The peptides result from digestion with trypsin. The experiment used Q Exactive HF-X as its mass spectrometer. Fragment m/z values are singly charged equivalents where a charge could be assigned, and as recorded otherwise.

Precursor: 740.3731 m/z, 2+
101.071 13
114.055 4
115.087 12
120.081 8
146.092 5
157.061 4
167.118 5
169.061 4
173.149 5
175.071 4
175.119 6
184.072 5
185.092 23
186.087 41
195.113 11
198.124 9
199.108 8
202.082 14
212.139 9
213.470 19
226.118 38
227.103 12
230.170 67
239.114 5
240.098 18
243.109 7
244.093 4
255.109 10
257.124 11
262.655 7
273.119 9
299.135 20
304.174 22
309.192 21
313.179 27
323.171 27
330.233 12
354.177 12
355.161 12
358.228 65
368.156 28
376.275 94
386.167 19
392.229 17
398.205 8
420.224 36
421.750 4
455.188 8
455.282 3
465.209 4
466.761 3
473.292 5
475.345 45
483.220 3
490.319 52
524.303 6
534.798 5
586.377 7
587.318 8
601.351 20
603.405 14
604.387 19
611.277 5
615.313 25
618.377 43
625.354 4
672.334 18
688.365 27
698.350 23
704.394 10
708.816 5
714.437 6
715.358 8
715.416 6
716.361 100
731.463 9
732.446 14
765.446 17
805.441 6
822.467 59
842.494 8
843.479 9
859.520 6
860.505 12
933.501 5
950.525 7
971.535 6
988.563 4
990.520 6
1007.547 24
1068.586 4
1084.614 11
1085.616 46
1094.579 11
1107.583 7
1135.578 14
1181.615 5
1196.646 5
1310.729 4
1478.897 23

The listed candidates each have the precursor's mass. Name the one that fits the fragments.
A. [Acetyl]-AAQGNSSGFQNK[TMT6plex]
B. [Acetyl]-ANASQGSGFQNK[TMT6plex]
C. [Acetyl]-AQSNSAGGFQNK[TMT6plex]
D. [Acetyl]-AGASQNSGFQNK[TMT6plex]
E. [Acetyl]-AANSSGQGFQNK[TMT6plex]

Option E: [Acetyl]-AANSSGQGFQNK[TMT6plex]. Series b and y, matched ions: 7 for A, 10 for B, 7 for C, 6 for D and 13 for E.

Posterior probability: 99%
Assigned peaks: 101.07 [immonium Q]; 114.06 [b1]; 120.08 [immonium F]; 185.09 [b2]; 230.17 [tag ion]; 243.11 [internal GQG]; 255.11 [internal ANS-H2O]; 273.12 [internal ANS]; 299.14 [b3]; 368.16 [b4-H2O]; 376.28 [y1]; 386.17 [b4]; 455.19 [b5-H2O]; 473.29 [y2-NH3]; 490.32 [y2]; 601.35 [y3-NH3]; 618.38 [y3]; 765.45 [y4]; 805.44 [y5-NH3]; 822.47 [y5]; 933.50 [y6-NH3]; 950.53 [y6]; 990.52 [y7-NH3]; 1007.55 [y7]; 1094.58 [y8]; 1181.62 [y9]